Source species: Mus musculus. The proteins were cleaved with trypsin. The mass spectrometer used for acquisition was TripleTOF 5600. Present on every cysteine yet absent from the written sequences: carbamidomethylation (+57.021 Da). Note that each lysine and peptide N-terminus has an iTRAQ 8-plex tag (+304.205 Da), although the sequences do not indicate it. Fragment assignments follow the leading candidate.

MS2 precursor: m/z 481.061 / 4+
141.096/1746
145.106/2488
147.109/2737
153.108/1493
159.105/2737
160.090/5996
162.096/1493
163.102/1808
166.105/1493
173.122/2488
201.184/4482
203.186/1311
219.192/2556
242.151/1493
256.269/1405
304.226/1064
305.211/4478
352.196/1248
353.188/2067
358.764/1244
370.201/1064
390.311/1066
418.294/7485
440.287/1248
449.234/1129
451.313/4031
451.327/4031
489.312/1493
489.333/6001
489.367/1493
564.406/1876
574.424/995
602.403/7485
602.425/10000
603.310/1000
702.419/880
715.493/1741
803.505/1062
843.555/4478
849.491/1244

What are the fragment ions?
305.211: cleaved tag
418.294: b1
451.313: y1
489.333: b2
564.406: y2
574.424: a3
602.425: b3
715.493: b4
843.555: b5

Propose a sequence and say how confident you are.
LALIQLQVSSIK
Confidence: 99%

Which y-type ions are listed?
y1 and y2.

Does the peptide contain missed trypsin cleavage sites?
No site was missed.

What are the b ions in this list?
b1, b2, b3, b4 and b5.